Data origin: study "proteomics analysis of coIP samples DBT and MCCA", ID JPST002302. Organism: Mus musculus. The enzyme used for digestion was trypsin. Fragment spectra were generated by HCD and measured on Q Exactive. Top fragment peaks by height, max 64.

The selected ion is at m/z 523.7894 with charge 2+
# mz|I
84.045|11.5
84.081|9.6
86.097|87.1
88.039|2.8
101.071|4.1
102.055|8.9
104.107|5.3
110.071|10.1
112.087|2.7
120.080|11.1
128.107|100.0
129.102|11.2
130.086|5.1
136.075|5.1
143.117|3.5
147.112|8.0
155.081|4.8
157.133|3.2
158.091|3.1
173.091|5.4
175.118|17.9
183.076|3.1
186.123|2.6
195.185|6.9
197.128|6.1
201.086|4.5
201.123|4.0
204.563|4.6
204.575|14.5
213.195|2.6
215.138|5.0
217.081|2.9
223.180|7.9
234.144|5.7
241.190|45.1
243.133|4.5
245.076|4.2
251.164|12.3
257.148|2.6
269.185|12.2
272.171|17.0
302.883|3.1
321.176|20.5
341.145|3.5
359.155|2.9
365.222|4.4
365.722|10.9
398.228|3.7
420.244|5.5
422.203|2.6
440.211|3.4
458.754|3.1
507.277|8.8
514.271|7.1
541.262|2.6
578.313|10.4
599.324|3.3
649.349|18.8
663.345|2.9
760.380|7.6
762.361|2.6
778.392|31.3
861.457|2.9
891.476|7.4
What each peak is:
m/z 84.045: imm. E-H2O
m/z 84.081: imm. K-NH3
m/z 86.097: imm. L/I
m/z 102.055: imm. E
m/z 128.107: a1
m/z 129.102: y1-H2O
m/z 130.086: y1-NH3
m/z 147.112: y1
m/z 173.091: int. EA-CO
m/z 183.076: int. EA-H2O
m/z 201.086: int. EA
m/z 215.138: int. LE-CO
m/z 234.144: y2
m/z 241.190: a2
m/z 243.133: int. LE
m/z 269.185: b2
m/z 321.176: y3
m/z 359.155: int. EAAS
m/z 398.228: b3
m/z 420.244: y4
m/z 507.277: y5
m/z 578.313: y6
m/z 649.349: y7
m/z 760.380: y8-H2O
m/z 778.392: y8
m/z 891.476: y9
Assignment: (ac)-LLEAASVSSK
Estimated confidence: 0.85
Precursor error: -1.2 ppm
Source protein: Desmoplakin (Dsp, E9Q557)
Species: Mus musculus